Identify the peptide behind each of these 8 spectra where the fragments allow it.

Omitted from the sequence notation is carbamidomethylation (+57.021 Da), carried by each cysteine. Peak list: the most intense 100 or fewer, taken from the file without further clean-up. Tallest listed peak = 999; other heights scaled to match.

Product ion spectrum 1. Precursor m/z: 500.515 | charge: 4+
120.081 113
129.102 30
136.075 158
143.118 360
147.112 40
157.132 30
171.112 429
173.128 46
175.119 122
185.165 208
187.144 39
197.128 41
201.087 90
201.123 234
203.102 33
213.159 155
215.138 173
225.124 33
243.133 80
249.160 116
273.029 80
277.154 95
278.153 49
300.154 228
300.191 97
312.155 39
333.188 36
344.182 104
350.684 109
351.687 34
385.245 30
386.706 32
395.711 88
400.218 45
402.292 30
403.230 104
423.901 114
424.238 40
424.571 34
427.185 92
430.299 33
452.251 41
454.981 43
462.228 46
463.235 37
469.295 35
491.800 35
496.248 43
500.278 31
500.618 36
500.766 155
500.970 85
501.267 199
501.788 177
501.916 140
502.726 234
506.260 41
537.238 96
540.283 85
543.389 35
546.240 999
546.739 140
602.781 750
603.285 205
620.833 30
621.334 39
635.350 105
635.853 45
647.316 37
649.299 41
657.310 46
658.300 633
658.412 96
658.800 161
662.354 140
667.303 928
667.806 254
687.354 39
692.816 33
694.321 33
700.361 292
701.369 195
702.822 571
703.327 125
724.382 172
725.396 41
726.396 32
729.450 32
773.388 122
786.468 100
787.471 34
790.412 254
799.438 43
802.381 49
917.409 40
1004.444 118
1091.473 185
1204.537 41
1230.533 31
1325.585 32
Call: (+42.01)-AILRVAELSSDDFHLDR
Reliability: 90%
Other possibilities: nothing close
Explained intensity: 60%
Identified fragments: 546.240 y9++; 667.303 y11++; 602.781 y10++; 658.300 y11-H2O++; 702.822 y12++; 171.112 internal VA; 143.118 internal VA-CO; 667.806 y11++ isotope; 502.726 y8++; 201.123 internal LS; 300.154 internal VAE; 603.285 y10++ isotope; 1091.473 y9; 215.138 internal EL-CO; 658.800 y11-H2O++ isotope; 546.739 y9++ isotope; 703.327 y12++ isotope; 175.119 y1; 1004.444 y8; 120.081 imm. F; 403.230 y3; 344.182 y5++; 537.238 y9-H2O++; 201.087 internal AE; 540.283 y4; 243.133 internal EL; 802.381 y6; 173.128 internal LS-CO; 496.248 parent-NH3++++; 917.409 y7; 687.354 y5; 225.124 internal EL-H2O

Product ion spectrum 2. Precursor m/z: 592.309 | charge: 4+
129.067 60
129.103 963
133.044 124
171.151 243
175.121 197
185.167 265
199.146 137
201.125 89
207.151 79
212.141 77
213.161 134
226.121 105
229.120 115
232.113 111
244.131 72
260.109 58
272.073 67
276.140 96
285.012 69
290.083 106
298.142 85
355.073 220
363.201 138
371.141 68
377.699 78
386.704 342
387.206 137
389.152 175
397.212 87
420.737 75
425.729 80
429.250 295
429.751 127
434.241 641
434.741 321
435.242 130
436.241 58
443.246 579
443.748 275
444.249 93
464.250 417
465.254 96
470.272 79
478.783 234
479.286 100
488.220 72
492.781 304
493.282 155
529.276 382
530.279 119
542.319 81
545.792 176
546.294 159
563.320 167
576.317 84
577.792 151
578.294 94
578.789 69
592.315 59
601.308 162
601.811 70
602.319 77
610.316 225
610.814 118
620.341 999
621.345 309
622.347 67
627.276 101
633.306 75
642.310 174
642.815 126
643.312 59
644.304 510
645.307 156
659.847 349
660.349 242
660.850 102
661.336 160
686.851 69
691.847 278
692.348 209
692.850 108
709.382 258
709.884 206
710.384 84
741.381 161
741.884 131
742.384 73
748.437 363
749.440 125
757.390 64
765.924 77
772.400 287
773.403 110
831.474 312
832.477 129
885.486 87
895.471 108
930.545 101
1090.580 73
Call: KREDDKLVVECVM(+15.99)KGVTSTR
Reliability: 99%
Other possibilities: nothing close
Explained intensity: 80%
Identified fragments: 620.341 y6; 434.241 b7-H2O++; 443.246 b7++; 644.304 b5; 464.250 y4; 529.276 b4; 748.437 y7; 659.847 y12-CH4SO++; 386.704 b6++; 434.741 b7-H2O++ isotope; 831.474 y8-CH4SO; 621.345 y6 isotope; 492.781 b8++; 772.400 b6; 691.847 y12++; 443.748 b7++ isotope; 185.167 internal LV-CO; 709.382 y13-CH4SO++; 171.151 internal VV-CO; 660.349 y12-CH4SO++ isotope; 610.316 y11-CH4SO++; 692.348 y12++ isotope; 709.884 y13-CH4SO++ isotope; 175.121 y1; 545.792 y10-CH4SO++; 389.152 internal VEC; 642.310 y11++; 563.320 y5; 741.381 y13++; 546.294 y10-CH4SO++ isotope; 645.307 b5 isotope; 493.282 b8++ isotope; 577.792 y10++; 363.201 y3; 199.146 internal VV; 387.206 b6++ isotope; 213.161 internal LV; 741.884 y13++ isotope; 435.242 b7-H2O++ 2nd isotope; 832.477 y8-CH4SO isotope; 642.815 y11++ isotope; 749.440 y7 isotope; 133.044 imm. C(cam); 530.279 b4 isotope; 610.814 y11-CH4SO++ isotope; 229.120 internal VE; 232.113 internal CV-CO; 773.403 b6 isotope; 692.850 y12++ 2nd isotope; 895.471 y8; 290.083 internal EC; 660.850 y12-CH4SO++ 2nd isotope; 930.545 y9-CH4SO; 627.276 b5-NH3; 276.140 internal M(+15.99)K; 465.254 y4 isotope; 578.294 y10++ isotope; 444.249 b7++ 2nd isotope; 201.125 internal VT; 885.486 b7; 576.317 parent-CH4SO++++; 710.384 y13-CH4SO++ 2nd isotope; 542.319 b9++; 377.699 b6-H2O++; 633.306 y11-H2O++; 1090.580 y10-CH4SO; 742.384 y13++ 2nd isotope; 244.131 internal DK; 488.220 internal VVEC; 686.851 b11++; 371.141 internal VEC-H2O; 622.347 y6 2nd isotope; 272.073 internal EC-H2O; 643.312 y11++ 2nd isotope; 592.315 parent++++; 260.109 internal CV

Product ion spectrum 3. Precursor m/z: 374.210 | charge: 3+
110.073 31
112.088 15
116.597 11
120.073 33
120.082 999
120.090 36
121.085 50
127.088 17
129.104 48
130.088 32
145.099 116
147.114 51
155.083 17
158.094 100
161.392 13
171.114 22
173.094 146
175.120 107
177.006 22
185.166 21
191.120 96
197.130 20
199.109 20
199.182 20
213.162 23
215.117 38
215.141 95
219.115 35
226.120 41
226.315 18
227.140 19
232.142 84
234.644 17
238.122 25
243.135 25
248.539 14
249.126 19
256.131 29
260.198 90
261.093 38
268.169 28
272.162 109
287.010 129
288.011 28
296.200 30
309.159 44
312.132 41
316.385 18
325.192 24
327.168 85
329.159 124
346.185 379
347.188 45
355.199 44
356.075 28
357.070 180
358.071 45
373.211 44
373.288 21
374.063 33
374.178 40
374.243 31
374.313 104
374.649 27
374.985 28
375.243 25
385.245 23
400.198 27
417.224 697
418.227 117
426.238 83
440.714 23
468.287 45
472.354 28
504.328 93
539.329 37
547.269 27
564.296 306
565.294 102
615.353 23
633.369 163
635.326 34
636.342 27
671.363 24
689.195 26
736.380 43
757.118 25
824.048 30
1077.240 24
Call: TAVLTAFANGR
Reliability: 99%
Other possibilities: nothing close
Explained intensity: 62%
Identified fragments: 120.082 imm. F; 417.224 y4; 346.185 y3; 564.296 y5; 173.094 b2; 329.159 y3-NH3; 418.227 y4 isotope; 145.099 a2; 272.162 b3; 175.120 y1; 158.094 y1-NH3; 191.120 internal AF-CO; 215.141 internal LT; 232.142 y2; 121.085 imm. F isotope; 468.287 b5-H2O; 347.188 y3 isotope; 736.380 y7; 215.117 y2-NH3; 539.329 b6-H2O; 219.115 internal AF; 635.326 y6; 400.198 y4-NH3; 547.269 y5-NH3; 213.162 internal VL; 385.245 b4; 171.114 internal AV; 185.166 internal VL-CO; 197.130 internal LT-H2O; 155.083 b2-H2O; 112.088 imm. R-NH3

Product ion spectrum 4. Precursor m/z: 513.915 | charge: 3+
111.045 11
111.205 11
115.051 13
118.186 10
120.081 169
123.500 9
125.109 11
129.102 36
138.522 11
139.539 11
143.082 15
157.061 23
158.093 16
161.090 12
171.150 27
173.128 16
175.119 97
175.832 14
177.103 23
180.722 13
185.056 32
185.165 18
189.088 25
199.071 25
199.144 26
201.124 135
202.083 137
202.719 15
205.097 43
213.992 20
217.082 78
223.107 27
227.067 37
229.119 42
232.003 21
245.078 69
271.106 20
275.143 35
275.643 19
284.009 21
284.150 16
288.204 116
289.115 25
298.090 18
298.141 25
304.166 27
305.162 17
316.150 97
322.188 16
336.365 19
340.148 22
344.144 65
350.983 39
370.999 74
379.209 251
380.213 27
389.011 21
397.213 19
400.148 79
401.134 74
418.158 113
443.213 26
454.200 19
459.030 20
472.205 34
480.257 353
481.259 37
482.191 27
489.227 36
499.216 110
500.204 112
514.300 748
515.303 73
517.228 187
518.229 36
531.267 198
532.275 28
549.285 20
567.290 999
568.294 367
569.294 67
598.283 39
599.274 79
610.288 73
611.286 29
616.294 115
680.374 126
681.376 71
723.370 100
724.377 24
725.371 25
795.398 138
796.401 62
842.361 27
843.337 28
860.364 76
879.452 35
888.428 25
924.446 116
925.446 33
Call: SNSEVVEDISTGFR
Reliability: 99%
Other possibilities: nothing close
Explained intensity: 70%
Identified fragments: 567.290 y5; 568.294 y5 isotope; 480.257 y4; 379.209 y3; 517.228 b5; 120.081 imm. F; 795.398 y7; 202.083 b2; 201.124 internal IS; 680.374 y6; 924.446 y8; 616.294 b6; 418.158 b4; 500.204 b5-NH3; 499.216 b5-H2O; 175.119 y1; 316.150 internal SEV; 599.274 b6-NH3; 400.148 b4-H2O; 217.082 internal SE; 860.364 b8; 401.134 b4-NH3; 681.376 y6 isotope; 245.078 internal ED; 569.294 y5 2nd isotope; 344.144 internal VED; 796.401 y7 isotope; 205.097 internal GF; 229.119 internal EV; 598.283 b6-H2O; 227.067 internal ED-H2O; 481.259 y4 isotope; 518.229 b5 isotope; 275.143 y5-H2O++; 925.446 y8 isotope; 185.056 b2-NH3; 843.337 b8-NH3; 171.150 internal VV-CO; 380.213 y3 isotope; 842.361 b8-H2O; 443.213 internal VVED; 199.144 internal VV; 199.071 internal SE-H2O; 189.088 internal ST; 298.141 internal SEV-H2O; 289.115 b3; 177.103 internal GF-CO; 549.285 y5-H2O; 271.106 b3-H2O; 275.643 y5-H2O++ isotope; 305.162 y2-NH3; 322.188 y2; 173.128 internal IS-CO; 284.150 y5++; 158.093 y1-NH3

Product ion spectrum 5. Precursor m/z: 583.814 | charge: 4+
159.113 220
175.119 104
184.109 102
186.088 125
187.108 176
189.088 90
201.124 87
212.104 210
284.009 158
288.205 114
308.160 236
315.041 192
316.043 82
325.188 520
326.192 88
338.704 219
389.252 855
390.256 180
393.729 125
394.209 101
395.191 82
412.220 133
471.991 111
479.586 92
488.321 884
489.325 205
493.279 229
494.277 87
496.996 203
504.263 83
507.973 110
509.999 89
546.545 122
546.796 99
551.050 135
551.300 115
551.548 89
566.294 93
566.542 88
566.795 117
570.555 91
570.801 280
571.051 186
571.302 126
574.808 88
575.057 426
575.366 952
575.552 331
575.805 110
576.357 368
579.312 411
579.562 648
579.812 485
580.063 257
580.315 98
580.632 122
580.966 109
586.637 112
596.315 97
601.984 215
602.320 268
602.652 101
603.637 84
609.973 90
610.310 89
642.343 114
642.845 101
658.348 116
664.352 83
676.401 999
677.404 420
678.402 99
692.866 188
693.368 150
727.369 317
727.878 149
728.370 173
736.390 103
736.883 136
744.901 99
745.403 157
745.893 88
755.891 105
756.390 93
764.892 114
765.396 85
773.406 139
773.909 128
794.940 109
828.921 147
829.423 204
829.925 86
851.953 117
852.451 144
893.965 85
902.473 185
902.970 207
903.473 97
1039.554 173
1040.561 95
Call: NPISVTDVGRPFTSGQTSVTLR
Reliability: 98%
Other possibilities: nothing close
Explained intensity: 61%
Identified fragments: 676.401 y6; 488.321 y4; 389.252 y3; 579.562 parent-NH3++++; 325.188 b3; 579.812 parent-NH3++++ isotope; 677.404 y6 isotope; 579.312 parent-H2O++++; 727.369 b7; 580.063 parent-NH3++++ 2nd isotope; 308.160 b3-NH3; 493.279 b5-H2O; 159.113 internal SV-CO; 338.704 y6++; 212.104 b2; 902.970 y17-H2O++ isotope; 489.325 y4 isotope; 829.423 b16++ isotope; 692.866 b13++; 902.473 y17-H2O++; 390.256 y3 isotope; 187.108 internal SV; 728.370 b7 isotope; 1039.554 b10; 745.403 y14-H2O++ isotope; 693.368 b13++ isotope; 828.921 b16++; 852.451 y16-H2O++ isotope; 412.220 b4; 393.729 y7-H2O++; 186.088 internal GQ; 851.953 y16-H2O++; 642.343 b12++; 764.892 b15++; 288.205 y2; 755.891 b15-H2O++; 175.119 y1; 184.109 a2; 642.845 b12++ isotope; 394.209 b4-H2O; 678.402 y6 2nd isotope; 744.901 y14-H2O++; 580.315 parent-NH3++++ 3rd isotope; 903.473 y17-H2O++ 2nd isotope; 1040.561 b10 isotope; 756.390 b15-H2O++ isotope; 189.088 internal TS; 326.192 b3 isotope; 201.124 internal IS; 829.925 b16++ 2nd isotope; 765.396 b15++ isotope; 395.191 b4-NH3

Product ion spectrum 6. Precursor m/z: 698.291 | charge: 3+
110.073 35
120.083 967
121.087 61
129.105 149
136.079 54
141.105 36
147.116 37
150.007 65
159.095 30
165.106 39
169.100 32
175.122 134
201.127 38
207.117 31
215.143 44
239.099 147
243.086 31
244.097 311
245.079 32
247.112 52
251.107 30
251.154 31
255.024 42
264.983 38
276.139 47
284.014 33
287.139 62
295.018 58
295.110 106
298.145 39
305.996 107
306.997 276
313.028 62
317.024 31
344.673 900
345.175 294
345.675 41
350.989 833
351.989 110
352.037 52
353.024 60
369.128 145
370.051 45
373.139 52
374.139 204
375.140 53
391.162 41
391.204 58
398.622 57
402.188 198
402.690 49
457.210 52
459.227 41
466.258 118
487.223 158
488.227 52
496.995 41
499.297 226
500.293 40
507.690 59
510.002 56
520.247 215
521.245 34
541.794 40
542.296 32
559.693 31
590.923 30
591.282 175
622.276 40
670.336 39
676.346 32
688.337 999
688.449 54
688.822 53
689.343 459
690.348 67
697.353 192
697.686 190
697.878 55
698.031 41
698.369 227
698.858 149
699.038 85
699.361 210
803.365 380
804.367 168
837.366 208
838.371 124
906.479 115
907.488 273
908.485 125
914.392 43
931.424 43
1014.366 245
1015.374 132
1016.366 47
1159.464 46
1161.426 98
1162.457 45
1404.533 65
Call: Q(+0.98)MELHSQCFQDPAESER
Reliability: 40%
Other possibilities: QMELHSQCFQDPAESER via the M+1 peak - 30%; QMELHSQ(+0.98)CFQDPAESER - 20%
Identified fragments (top candidate): 688.337 y6; 120.083 imm. F; 344.673 y6++; 689.343 y6 isotope; 803.365 y7; 345.175 y6++ isotope; 520.247 y4; 837.366 b7-H2O; 402.188 y7++; 591.282 y5; 804.367 y7 isotope; 175.122 y1; 838.371 b7-H2O isotope; 690.348 y6 2nd isotope; 287.139 y2-NH3; 121.087 imm. F isotope; 391.204 y3; 457.210 y8-H2O++; 402.690 y7++ isotope; 931.424 y8; 914.392 y8-NH3; 345.675 y6++ 2nd isotope; 622.276 b5-H2O; 298.145 internal PAE; 110.073 imm. H; 243.086 b2-H2O

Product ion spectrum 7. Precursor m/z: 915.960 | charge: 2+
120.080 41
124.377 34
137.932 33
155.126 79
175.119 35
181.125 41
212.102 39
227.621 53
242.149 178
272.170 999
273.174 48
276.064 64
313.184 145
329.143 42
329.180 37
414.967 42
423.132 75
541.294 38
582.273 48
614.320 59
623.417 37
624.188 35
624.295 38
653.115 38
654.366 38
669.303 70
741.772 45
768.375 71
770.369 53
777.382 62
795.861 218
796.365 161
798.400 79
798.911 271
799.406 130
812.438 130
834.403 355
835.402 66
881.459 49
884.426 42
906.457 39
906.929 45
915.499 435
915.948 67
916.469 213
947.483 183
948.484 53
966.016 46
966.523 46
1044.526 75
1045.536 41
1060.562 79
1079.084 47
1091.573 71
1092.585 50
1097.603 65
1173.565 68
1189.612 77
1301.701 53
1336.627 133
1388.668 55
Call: LQAEAQ(+0.98)ELLGYQVDPR
Reliability: 95%
Other possibilities: nothing close
Explained intensity: 41%
Identified fragments: 272.170 y2; 834.403 y7; 947.483 y8; 242.149 b2; 313.184 b3; 1060.562 y9; 1189.612 y10; 835.402 y7 isotope; 777.382 y6; 614.320 y5; 948.484 y8 isotope; 273.174 y2 isotope; 329.143 internal QAE; 884.426 b8; 624.295 b6-H2O; 175.119 y1

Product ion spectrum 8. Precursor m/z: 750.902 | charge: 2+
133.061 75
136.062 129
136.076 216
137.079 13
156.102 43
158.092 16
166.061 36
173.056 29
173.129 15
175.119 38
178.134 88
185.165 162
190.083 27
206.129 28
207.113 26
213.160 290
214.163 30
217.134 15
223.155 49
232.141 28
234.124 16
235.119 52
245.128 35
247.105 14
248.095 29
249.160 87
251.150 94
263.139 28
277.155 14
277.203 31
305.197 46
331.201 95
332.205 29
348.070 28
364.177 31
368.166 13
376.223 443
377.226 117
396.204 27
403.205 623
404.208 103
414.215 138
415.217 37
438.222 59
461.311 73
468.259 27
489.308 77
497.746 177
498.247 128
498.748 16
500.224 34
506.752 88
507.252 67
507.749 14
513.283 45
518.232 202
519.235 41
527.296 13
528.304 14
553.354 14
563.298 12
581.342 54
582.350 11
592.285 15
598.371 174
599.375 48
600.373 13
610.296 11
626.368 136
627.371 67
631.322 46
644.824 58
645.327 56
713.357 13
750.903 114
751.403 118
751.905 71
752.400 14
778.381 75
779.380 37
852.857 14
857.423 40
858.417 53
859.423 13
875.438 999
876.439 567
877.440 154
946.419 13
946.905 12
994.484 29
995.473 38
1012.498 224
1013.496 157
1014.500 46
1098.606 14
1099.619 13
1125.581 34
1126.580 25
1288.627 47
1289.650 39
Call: LVYIHPFIDGNGR
Reliability: 99%
Other possibilities: nothing close
Explained intensity: 86%
Identified fragments: 875.438 y8; 403.205 y4; 876.439 y8 isotope; 376.223 b3; 213.160 b2; 1012.498 y9; 136.076 imm. Y; 518.232 y5; 497.746 y9-H2O++; 598.371 a5; 185.165 a2; 1013.496 y9 isotope; 877.440 y8 2nd isotope; 414.215 internal YIH; 626.368 b5; 498.247 y9-H2O++ isotope; 751.403 parent++ isotope; 377.226 b3 isotope; 750.903 parent++; 404.208 y4 isotope; 251.150 internal IH; 506.752 y9++; 249.160 internal YI-CO; 489.308 b4; 778.381 y7; 461.311 a4; 751.905 parent++ 2nd isotope; 627.371 b5 isotope; 507.252 y9++ isotope; 438.222 y8++; 644.824 y11++; 645.327 y11++ isotope; 858.417 y8-NH3; 235.119 internal HP; 223.155 internal IH-CO; 599.375 a5 isotope; 631.322 y6; 1014.500 y9 2nd isotope; 513.283 internal VYIH; 519.235 y5 isotope; 857.423 y8-H2O; 995.473 y9-NH3; 175.119 y1; 779.380 y7 isotope; 415.217 internal YIH isotope; 245.128 internal PF; 500.224 y5-H2O; 1125.581 y10; 214.163 b2 isotope; 994.484 y9-H2O; 173.056 internal DG; 232.141 y2; 263.139 internal VY; 1126.580 y10 isotope; 498.748 y9-H2O++ 2nd isotope; 158.092 y1-NH3; 217.134 internal PF-CO; 277.155 internal YI; 752.400 parent++ 3rd isotope; 1098.606 b9; 507.749 y9++ 2nd isotope; 1099.619 b9 isotope; 859.423 y8-NH3 isotope; 137.079 imm. Y isotope; 563.298 y10++

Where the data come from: The sample comes from Homo sapiens. Digestion of the proteins employed trypsin. Fragment ions were generated by HCD.